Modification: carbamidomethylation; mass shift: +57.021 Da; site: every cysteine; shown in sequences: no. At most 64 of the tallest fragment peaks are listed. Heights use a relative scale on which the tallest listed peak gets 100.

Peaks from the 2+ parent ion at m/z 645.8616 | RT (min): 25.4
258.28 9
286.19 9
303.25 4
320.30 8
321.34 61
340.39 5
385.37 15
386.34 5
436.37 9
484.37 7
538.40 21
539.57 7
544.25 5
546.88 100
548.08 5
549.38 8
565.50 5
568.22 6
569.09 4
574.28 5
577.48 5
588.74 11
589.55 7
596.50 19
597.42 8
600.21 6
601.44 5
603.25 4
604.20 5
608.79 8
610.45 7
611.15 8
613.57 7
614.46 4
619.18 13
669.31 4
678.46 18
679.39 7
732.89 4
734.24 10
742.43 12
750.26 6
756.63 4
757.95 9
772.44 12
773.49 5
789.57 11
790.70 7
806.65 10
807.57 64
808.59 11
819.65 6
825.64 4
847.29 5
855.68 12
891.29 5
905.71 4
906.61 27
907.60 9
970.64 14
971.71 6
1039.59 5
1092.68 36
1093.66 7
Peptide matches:
1. VVWVEEIDK[Label:13C(6)15N(2)]R[Label:13C(6)15N(4)] - 50%
2. VVWVEELDK[Label:13C(6)15N(2)]R[Label:13C(6)15N(4)] - 50%
These differ only by I and L, which have the same mass.
Precursor neutral mass: 1289.709 Da
Interpreted peaks for the leading candidate: y8 2+ = 546.88, y6 = 807.57, y2 = 321.34, y8 = 1092.68, y7 = 906.61, y9 2+ = 596.50, y5 = 678.46, b3 = 385.37, b8 = 970.64, b7 = 855.68, b6 = 742.43, y6 M+1 = 808.59, y6-H2O = 789.57, y3 = 436.37, y7 M+1 = 907.60, y4 = 549.38, y8 M+1 = 1093.66, b5 = 613.57, y5 M+1 = 679.39, y6-H2O M+1 = 790.70, b4 = 484.37, b8 M+1 = 971.71, b3 M+1 = 386.34, y2-H2O = 303.25

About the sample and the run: Source organism: Mus musculus. Sample details: material: embryonic stem cells; silac mix: empty vector IP (light) vs Tet1 FLAG IP (heavy). For digestion, trypsin was used. Note that the data were acquired on LTQ Orbitrap Velos with CID fragmentation. Fragment m/z values are accurate only to about 0.5.